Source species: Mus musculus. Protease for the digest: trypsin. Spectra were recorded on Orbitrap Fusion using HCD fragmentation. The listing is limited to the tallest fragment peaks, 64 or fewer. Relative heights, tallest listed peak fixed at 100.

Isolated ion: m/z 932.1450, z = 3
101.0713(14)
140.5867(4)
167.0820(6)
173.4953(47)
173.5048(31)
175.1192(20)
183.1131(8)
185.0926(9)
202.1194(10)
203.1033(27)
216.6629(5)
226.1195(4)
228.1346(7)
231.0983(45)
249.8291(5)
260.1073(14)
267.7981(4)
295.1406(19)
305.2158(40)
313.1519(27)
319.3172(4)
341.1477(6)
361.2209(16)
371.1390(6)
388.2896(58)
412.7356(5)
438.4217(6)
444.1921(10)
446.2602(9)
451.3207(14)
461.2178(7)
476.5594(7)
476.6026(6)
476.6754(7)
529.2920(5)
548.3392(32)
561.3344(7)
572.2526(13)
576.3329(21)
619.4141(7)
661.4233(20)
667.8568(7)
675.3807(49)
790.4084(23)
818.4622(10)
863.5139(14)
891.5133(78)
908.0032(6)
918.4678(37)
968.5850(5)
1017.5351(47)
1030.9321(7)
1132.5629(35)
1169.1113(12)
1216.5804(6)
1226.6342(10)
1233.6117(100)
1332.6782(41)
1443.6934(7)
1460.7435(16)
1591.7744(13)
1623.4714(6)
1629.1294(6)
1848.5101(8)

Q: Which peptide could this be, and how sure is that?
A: {"TEIDK[+304.2071]PSQMQVTDVQDNSISVR": "99%"}

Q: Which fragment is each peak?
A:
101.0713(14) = imm. Q
140.5867(4) = ?
167.0820(6) = internal-PS-H2O
173.4953(47) = ?
173.5048(31) = ?
175.1192(20) = y1+
183.1131(8) = ?
185.0926(9) = internal-PS
202.1194(10) = ?
203.1033(27) = a2+
216.6629(5) = ?
226.1195(4) = ?
228.1346(7) = internal-QV
231.0983(45) = b2+
249.8291(5) = ?
260.1073(14) = internal-QM
267.7981(4) = ?
295.1406(19) = internal-PSQ-H2O
305.2158(40) = intact tag
313.1519(27) = internal-PSQ
319.3172(4) = ?
341.1477(6) = ?
361.2209(16) = y3+
371.1390(6) = ?
388.2896(58) = ?
412.7356(5) = ?
438.4217(6) = ?
444.1921(10) = internal-PSQM
446.2602(9) = b5++
451.3207(14) = ?
461.2178(7) = ?
476.5594(7) = ?
476.6026(6) = ?
476.6754(7) = ?
529.2920(5) = ?
548.3392(32) = internal-DK[+304.2071]
561.3344(7) = y5+
572.2526(13) = internal-PSQMQ
576.3329(21) = ?
619.4141(7) = ?
661.4233(20) = internal-IDK[+304.2071]
667.8568(7) = b9++
675.3807(49) = y6+
790.4084(23) = y7+
818.4622(10) = ?
863.5139(14) = a5+
891.5133(78) = b5+
908.0032(6) = ?
918.4678(37) = y8+
968.5850(5) = ?
1017.5351(47) = y9+
1030.9321(7) = ?
1132.5629(35) = y10+
1169.1113(12) = ?
1216.5804(6) = y11-NH3+
1226.6342(10) = ?
1233.6117(100) = y11+
1332.6782(41) = y12+
1443.6934(7) = ?
1460.7435(16) = y13+
1591.7744(13) = y14+
1623.4714(6) = ?
1629.1294(6) = ?
1848.5101(8) = ?

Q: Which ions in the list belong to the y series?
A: y1, y3, y5, y6, y7, y8, y9, y10, y11, y12, y13 and y14.